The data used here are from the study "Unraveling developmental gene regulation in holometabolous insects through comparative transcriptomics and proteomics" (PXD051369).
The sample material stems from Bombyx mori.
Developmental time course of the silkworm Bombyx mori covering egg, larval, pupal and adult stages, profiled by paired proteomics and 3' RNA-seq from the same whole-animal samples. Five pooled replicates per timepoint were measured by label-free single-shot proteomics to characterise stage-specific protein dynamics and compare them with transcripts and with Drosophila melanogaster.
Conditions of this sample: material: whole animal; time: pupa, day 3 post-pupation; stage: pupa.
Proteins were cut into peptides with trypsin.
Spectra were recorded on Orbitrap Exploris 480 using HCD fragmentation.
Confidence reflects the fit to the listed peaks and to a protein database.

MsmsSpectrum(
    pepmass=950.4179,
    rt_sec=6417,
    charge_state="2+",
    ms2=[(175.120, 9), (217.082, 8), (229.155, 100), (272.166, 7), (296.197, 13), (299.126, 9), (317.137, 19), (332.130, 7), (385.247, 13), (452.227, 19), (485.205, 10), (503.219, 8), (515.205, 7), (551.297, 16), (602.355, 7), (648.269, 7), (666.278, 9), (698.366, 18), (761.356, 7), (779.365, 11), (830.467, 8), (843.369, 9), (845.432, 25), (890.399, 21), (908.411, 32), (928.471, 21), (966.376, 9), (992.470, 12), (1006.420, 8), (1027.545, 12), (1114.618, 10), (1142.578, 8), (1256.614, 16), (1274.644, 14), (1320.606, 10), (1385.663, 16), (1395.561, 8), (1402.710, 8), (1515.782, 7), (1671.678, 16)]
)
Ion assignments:
b(2): 217.082
y(2): 229.155
b(7): 843.369
b(8): 1006.420
b(11): 1395.561
b(13): 1671.678
Proposed peptide: TDVNFEHYGW(diox)NFEPL [possible]
Measured neutral mass: 1898.821 Da